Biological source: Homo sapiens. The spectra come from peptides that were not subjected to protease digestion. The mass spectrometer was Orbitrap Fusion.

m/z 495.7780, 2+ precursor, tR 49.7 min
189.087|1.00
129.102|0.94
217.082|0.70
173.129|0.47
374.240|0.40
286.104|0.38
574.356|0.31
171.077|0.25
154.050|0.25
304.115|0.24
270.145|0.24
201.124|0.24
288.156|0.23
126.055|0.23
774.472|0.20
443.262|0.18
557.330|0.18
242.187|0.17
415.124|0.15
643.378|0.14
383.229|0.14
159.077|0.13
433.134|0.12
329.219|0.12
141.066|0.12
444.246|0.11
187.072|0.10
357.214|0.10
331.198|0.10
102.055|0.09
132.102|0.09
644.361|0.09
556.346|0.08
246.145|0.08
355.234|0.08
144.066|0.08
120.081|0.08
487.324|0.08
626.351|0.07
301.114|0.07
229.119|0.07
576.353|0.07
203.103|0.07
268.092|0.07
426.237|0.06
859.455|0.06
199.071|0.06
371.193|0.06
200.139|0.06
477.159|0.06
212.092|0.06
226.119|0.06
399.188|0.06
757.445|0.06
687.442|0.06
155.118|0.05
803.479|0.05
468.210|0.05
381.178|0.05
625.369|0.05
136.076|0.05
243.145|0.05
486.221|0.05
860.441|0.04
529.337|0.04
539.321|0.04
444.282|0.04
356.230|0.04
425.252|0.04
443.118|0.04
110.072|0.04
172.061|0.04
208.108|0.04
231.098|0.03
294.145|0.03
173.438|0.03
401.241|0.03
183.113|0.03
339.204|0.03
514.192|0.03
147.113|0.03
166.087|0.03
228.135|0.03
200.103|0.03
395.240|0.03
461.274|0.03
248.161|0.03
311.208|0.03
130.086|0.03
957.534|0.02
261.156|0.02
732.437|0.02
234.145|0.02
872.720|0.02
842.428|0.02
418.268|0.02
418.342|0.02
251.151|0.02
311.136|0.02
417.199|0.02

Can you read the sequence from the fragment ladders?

Precursor m/z = 495.7780, charge = 2+, neutral mass = 989.541 Da.

y ions, from the C-terminus, starting at water plus a proton (19.018):
y1 132.102: +113.084 = L/I
y2 246.145: +114.043 = N
y3 374.240: +128.095 = K
y4 487.324: +113.084 = L/I
y5 574.356: +87.032 = S
y6 687.442: +113.086 = L/I
y7 774.472: +87.030 = S
Last y -> MH+ (whole peptide): 216.08 = a gap that fits C + L/I, or D + T, or E + S (order open)

b series, read from the N-terminus, beginning at a proton (1.007):
b2 217.082: +216.075 = a gap that fits C + L/I, or D + T, or E + S (order open)
b3 304.115: +87.033 = S
b4 417.199: +113.084 = L/I
b? 859.455: +442.256 = an unresolved gap
From the last b ion to the whole peptide (MH+ - H2O): 113.08 = L/I

Together the steps give [gap 216.075]SLSLKNL, with each open stretch written as its mass. Any L could be I.

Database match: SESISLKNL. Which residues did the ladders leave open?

Gap 216.075 -> SE (216.075)
Its calculated mass is 989.539 Da, and the precursor gives 989.541.

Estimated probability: 99%
Fragment annotation: imm E = 102.055, y1 = 132.102, a2 = 189.087, b2-H2O = 199.071, b2 = 217.082, y2-H2O = 228.135, y2-NH3 = 229.119, y2 = 246.145, SIS-H2O internal = 270.145, b3-H2O = 286.104, SIS internal = 288.156, b3 = 304.115, SLK-H2O internal = 311.208, SLK internal = 329.219, y3-H2O = 356.230, y3-NH3 = 357.214, y3 = 374.240, b4-H2O = 399.188, SISL internal = 401.241, b4 = 417.199, SLKN internal = 443.262, b5-H2O = 486.221, y4 = 487.324, y5-H2O = 556.346, y5-NH3 = 557.330, y5 = 574.356, y6 = 687.442, y7-NH3 = 757.445, y7 = 774.472, b8-NH3 = 842.428, b8 = 859.455